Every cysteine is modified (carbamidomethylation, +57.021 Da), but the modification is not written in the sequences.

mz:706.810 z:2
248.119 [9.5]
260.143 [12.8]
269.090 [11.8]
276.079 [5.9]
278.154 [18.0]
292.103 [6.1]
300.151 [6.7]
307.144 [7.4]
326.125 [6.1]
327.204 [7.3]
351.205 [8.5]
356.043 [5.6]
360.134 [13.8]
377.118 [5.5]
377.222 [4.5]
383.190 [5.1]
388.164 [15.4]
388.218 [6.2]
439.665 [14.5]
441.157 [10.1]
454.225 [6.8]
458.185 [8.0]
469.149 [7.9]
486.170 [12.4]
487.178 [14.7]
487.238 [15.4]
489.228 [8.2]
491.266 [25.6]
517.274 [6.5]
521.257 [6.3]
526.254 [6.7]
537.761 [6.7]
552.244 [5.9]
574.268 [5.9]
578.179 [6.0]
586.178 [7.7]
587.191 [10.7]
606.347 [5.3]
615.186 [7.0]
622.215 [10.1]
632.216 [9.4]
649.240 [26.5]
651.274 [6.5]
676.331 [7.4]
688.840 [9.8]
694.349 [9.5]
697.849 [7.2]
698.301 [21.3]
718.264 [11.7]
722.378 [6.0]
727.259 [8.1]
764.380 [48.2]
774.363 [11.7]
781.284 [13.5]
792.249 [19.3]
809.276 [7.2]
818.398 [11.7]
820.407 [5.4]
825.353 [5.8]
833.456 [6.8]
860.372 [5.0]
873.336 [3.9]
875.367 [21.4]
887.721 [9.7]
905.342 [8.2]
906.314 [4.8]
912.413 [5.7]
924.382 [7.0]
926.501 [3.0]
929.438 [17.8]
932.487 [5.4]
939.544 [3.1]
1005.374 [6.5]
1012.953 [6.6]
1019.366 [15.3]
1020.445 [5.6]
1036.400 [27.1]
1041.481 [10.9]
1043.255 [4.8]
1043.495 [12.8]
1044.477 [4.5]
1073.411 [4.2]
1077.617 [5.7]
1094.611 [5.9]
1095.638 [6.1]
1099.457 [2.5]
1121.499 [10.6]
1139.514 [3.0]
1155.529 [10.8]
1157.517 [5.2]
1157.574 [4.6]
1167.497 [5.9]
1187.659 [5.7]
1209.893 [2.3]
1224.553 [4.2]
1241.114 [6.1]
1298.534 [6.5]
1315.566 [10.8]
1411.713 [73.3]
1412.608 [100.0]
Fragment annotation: 278.15 = y2+ +MK; 377.22 = y3+ +V; 491.27 = y4+ +N; 764.38 = y6+ +CL; 1041.48 = y8+ +NY; 1155.53 = y9+ +N; 1315.57 = y10+ +C; 649.24 = b5+; 809.28 = b6+ +C; 1036.40 = b8+ +LN; 260.14 = y2-H2O+; 1298.53 = y10-NH3+; 469.15 = b4-NH3+; 632.22 = b5-NH3+; 792.25 = b6-NH3+; 1019.37 = b8-NH3+; 698.30 = precursor-NH3++; 1412.61 = precursor+; 327.20 = int(LNV); 388.16 = int(CLN)
Best hit: PCNNYCLNVMK
Posterior probability: 0.99
Modified residues: only the fixed ones
Calculated monoisotopic mass: 1411.6047 Da
Bond coverage: 8 of 10
Protein: Glypican-6 (GPC6, Q9Y625)
Organism: Homo sapiens
Neutral mass: 1411.605 Da

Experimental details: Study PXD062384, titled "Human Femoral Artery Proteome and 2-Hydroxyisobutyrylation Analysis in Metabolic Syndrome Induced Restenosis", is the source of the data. organism=Homo sapiens. Cleavage enzyme: trypsin. Acquisition was done on timsTOF Pro. Charge deconvolution was applied to those fragments whose charge was readable.